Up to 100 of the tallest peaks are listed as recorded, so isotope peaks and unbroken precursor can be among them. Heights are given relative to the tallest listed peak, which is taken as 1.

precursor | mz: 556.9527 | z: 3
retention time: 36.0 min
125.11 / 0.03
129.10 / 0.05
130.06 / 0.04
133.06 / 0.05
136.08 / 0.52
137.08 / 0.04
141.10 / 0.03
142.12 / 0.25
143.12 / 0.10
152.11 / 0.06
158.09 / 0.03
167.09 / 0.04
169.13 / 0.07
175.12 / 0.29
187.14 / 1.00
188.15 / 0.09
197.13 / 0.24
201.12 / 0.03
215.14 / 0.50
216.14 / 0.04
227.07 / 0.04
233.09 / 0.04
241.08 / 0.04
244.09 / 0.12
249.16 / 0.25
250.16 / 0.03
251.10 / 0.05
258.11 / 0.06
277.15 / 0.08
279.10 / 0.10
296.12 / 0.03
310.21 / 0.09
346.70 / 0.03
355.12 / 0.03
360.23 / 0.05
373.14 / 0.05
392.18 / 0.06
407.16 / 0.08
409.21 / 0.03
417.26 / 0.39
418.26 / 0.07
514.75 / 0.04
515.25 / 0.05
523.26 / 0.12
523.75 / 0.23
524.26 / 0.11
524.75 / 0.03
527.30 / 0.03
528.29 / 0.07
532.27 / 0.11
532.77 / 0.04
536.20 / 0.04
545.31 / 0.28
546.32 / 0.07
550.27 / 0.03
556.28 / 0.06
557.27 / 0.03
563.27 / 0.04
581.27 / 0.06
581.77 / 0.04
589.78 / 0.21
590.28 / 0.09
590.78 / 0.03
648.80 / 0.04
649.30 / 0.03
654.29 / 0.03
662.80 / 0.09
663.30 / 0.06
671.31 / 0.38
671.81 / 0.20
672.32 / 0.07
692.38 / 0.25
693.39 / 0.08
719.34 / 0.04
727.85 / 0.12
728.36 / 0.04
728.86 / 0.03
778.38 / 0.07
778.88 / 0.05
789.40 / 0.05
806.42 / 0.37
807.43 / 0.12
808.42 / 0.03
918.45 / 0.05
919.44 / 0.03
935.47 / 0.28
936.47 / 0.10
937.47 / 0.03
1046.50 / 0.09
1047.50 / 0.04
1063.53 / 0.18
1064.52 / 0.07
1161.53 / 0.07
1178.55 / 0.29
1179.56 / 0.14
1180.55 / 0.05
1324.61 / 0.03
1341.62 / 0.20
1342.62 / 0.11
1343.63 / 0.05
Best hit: ITIYDQENFQGK[Carbamidomethyl]R (0.90)
Modifications: carbamidomethylation on K12
Calculated monoisotopic mass: 1667.8267 Da
Precursor mass error: +5.7 ppm
Share of listed intensity explained: 87%
Bonds covered: 12 of 12
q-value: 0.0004
Species: Homo sapiens
Measured neutral mass: 1667.836 Da
Order not fixed by the main ion series: none
Peaks accounted for: y1 = 175.12, y2 = 360.23, y3 = 417.26, y4 = 545.31, y5 = 692.38, y5^2 = 346.70, y6 = 806.42, y7 = 935.47, y8 = 1063.53, y8^2 = 532.27, y9 = 1178.55, y9^2 = 589.78, y10 = 1341.62, y10^2 = 671.31, y11^2 = 727.85, y12^2 = 778.38, b2 = 215.14, y1-NH3 = 158.09, y4-H2O = 527.30, y4-NH3 = 528.29, y6-NH3 = 789.40, y7-NH3 = 918.45, y8-NH3 = 1046.50, y8-H2O^2 = 523.26, y8-NH3^2 = 523.75, y9-NH3 = 1161.53, y9-NH3^2 = 581.27, y10-NH3^2 = 662.80, y11-NH3^2 = 719.34, b2-H2O = 197.13, b3-H2O = 310.21, a2 = 187.14, int. DQ = 244.09, int. IY-CO = 249.16, int. YD-CO = 251.10, int. QE = 258.11, int. IY = 277.15, int. YD = 279.10, int. DQE-H2O = 355.12, int. DQE = 373.14, int. IYD = 392.18, int. YDQ = 407.16, int. YDQE = 536.20, Y immonium = 136.08, Y immonium M+1 = 137.08, a2 M+1 = 188.15, b2 M+1 = 216.14, int. IY-CO M+1 = 250.16, y3 M+1 = 418.26, y8-NH3^2 M+1 = 524.26, y8-NH3^2 M+2 = 524.75, y8^2 M+1 = 532.77, y4 M+1 = 546.32, y9^2 M+1 = 590.28, y9^2 M+2 = 590.78, y10-NH3^2 M+1 = 663.30, y10^2 M+1 = 671.81, y10^2 M+2 = 672.32, y5 M+1 = 693.39, y11^2 M+1 = 728.36, y11^2 M+2 = 728.86, y12^2 M+1 = 778.88, y6 M+1 = 807.43, y7 M+1 = 936.47, y7 M+2 = 937.47, y8-NH3 M+1 = 1047.50, y8 M+1 = 1064.52, y9 M+1 = 1179.56, y9 M+2 = 1180.55, y10 M+1 = 1342.62, y10 M+2 = 1343.63

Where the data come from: Organism of origin: Homo sapiens. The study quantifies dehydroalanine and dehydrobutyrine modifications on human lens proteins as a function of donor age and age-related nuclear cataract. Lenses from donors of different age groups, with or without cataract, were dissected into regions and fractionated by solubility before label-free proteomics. The sample: material: lens fiber cells; extract: urea-insoluble fraction; lens region: outer nucleus. The sample was digested using trypsin. Mass spectrometer: Q Exactive. Fragmentation method: HCD.